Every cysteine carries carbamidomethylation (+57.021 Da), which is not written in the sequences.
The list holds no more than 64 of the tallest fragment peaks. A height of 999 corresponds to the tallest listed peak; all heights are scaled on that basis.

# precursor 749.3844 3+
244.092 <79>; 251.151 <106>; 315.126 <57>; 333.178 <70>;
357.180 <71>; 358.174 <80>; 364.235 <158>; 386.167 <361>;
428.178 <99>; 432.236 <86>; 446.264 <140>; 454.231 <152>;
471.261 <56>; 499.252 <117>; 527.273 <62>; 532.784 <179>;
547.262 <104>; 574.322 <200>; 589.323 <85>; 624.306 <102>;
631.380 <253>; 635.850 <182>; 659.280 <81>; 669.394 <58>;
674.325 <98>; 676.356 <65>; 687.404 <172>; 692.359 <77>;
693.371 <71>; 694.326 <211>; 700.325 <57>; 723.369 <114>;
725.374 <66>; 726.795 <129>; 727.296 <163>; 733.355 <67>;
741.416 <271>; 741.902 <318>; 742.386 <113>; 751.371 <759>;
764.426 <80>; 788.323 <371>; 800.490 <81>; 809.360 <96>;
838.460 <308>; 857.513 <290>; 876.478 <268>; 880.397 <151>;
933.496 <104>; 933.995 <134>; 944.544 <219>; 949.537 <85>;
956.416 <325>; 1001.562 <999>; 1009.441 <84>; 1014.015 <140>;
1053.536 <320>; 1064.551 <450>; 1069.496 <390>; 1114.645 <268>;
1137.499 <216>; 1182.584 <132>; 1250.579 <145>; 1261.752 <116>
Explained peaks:
mz,ion
741.42,y6+
838.46,y7+
1064.55,y9+
532.78,y9++
589.32,y10++
659.28,b6+
788.32,b7+
956.42,b9+
1069.50,b10+
1182.58,b11+
674.33,internal PEPNHV
692.36,internal PNHVML
Peptide candidates:
* DTAAHYEPALLPEPNHVMLK (90%)
Mods: none
Formula: C101H156N26O30S
Monoisotopic mass: 2245.1201 Da
Error: +5.0 ppm
Matched intensity: 24%
Bonds covered: 7 of 19
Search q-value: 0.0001
Precursor neutral mass: 2245.131 Da
Residues whose order the peaks leave open: D1-Y6, P8-A9, P12-E13, N15-K20

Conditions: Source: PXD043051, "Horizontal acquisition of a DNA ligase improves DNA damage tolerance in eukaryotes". Taxonomy: Adineta vaga. The sample: material: whole animal soluble protein extract. The protease used was trypsin. Instrument = timsTOF Pro.